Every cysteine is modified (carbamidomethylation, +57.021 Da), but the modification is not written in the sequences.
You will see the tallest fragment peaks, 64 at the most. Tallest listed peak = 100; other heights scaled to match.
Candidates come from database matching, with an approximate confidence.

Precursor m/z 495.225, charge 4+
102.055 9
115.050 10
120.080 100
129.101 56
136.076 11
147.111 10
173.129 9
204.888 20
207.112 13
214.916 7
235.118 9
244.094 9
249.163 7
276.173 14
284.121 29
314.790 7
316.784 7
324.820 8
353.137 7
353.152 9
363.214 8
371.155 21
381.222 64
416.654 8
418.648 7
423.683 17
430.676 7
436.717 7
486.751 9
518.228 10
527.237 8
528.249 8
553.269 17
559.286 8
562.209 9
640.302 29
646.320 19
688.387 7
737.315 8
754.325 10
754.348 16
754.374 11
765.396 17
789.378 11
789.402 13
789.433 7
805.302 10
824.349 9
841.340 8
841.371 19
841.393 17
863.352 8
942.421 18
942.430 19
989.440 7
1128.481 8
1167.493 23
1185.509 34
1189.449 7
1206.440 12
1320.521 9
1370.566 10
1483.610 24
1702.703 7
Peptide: FKPGESFGGETSNSGDPHK
Posterior probability: 99%
PTMs: none; Elemental formula: C85H124N24O31; Calculated monoisotopic mass: 1976.8864 Da; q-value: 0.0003; Observed mass: 1976.871 Da
Explained peaks: 147.111 y1 +K | 381.222 y3 +PH | 553.269 y5 +GD | 640.302 y6 +S | 754.348 y7 +N | 841.371 y8 +S | 942.430 y9 +T | 1128.481 y11 +GE | 1185.509 y12 +G | 1702.703 y17 | 276.173 b2 +FK | 559.286 b5 +PGE | 646.320 b6 +S | 129.101 y1-H2O | 363.214 y3-H2O | 737.315 y7-NH3 | 824.349 y8-NH3 | 527.237 y10-H2O++ | 1167.493 y12-H2O | 207.112 b4-NH3++ | 989.440 prec++ | 115.050 int. GG | 235.118 int. PH | 284.121 int. PGE | 371.155 int. PGES | 102.055 immonium E | 120.080 immonium F

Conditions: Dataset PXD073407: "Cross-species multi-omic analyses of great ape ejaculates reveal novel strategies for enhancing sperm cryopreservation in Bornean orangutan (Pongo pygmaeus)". The study's record names Pan troglodytes and Pongo pygmaeus. Conditions of this sample: material: sperm cells. Digest: trypsin. MS used: Orbitrap Fusion.